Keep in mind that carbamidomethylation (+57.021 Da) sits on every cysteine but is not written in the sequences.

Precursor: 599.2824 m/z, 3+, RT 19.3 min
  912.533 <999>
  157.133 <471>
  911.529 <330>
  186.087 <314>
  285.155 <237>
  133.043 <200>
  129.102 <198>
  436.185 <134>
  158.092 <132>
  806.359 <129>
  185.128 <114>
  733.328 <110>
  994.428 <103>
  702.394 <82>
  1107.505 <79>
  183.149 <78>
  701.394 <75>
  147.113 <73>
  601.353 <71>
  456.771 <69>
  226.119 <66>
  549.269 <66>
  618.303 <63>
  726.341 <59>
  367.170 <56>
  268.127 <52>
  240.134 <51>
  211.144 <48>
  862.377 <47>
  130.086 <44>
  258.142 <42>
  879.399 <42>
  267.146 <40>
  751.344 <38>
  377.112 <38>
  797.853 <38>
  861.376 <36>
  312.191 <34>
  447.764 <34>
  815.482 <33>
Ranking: {"ALCSEKLDQW[+15.9949]LCEK": "90%"}
Elemental formula: C76H122N20O26S2
Share of listed intensity explained: 44%
Bond coverage: 10 of 13
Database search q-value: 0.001
Precursor neutral mass: 1794.825 Da
Peak identities: 129.10 is y1-H2O+, 130.09 is y1-NH3+, 133.04 is Imm-C(cam), 147.11 is y1+, 157.13 is a2+, 185.13 is b2+, 258.14 is y2-H2O+, 367.17 is y5-H2O++, 377.11 is internal CSE, 436.19 is y3+, 549.27 is y4+, 618.30 is y9++, 726.34 is y11++, 733.33 is y5-H2O+, 751.34 is y5+, 797.85 is y12-NH3++, 806.36 is y12++, 862.38 is y6-NH3+, 879.40 is y6+, 994.43 is y7+, 1107.51 is y8+

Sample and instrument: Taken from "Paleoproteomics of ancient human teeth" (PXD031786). This sample is of Homo sapiens origin. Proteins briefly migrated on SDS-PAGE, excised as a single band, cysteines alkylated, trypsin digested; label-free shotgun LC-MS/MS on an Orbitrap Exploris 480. Sample details: material: ancient tooth. Peptides were produced with trypsin as the protease. Which instrument? Orbitrap Exploris 480.